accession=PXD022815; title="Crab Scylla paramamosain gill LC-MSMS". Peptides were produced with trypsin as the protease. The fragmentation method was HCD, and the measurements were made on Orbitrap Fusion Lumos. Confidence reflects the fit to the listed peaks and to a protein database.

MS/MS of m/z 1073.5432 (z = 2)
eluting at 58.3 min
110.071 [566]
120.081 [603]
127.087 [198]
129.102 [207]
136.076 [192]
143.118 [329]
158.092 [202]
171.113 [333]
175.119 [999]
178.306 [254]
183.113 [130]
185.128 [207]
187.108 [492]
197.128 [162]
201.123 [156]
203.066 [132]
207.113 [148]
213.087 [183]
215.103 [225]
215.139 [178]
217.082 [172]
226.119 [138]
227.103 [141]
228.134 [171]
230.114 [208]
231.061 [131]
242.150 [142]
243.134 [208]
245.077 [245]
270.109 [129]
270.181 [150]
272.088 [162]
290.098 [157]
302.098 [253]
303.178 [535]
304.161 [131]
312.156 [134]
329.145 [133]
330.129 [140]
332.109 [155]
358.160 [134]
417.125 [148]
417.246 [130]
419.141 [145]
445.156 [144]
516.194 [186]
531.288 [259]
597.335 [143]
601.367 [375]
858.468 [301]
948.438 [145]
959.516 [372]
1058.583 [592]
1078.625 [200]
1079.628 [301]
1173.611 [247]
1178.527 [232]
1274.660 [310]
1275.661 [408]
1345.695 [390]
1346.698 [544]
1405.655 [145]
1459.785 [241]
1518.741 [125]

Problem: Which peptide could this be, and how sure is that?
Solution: {"GLVSSDELATDVTGAEALLER": "very strong"}

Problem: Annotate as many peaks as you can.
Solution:
143.118: a2
158.092: y1-NH3
171.113: b2
175.119: y1
230.114: internal TGA
270.181: b3
272.088: internal SSD-H2O
290.098: internal SSD
304.161: y2
329.145: internal GAEA
332.109: internal SDE
358.160: internal DEL
417.246: y3
419.141: internal SSDE
601.367: y5
858.468: y8
959.516: y9
1058.583: y10
1173.611: y11
1274.660: y12
1275.661: y12 iso1
1345.695: y13
1346.698: y13 iso1

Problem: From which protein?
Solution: Spectrin alpha chain (O3P69_001268, A0AAW0UPI8), residues 1308 to 1328.